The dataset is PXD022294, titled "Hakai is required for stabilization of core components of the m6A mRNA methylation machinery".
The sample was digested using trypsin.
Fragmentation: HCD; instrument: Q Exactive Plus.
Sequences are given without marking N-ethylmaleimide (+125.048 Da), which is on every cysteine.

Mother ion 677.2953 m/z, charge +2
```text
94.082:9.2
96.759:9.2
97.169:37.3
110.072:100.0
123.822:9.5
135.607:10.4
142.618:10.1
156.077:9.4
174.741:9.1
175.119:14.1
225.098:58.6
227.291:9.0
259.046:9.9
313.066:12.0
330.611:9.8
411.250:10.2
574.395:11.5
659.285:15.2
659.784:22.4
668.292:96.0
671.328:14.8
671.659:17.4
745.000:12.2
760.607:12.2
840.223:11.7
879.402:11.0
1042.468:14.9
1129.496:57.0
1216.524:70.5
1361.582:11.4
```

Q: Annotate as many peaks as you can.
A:
- immonium H, 110.072
- y1, 175.119
- b2, 225.098
- parent-H2O++, 668.292
- y7, 879.402
- y8, 1042.468
- y9, 1129.496
- y10, 1216.524

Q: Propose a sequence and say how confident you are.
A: HSSYMQESTQR (confidence 0.99)

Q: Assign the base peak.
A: The peak at m/z 110.072 comes from immonium H, that is, the immonium ion of histidine.

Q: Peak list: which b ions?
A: b2.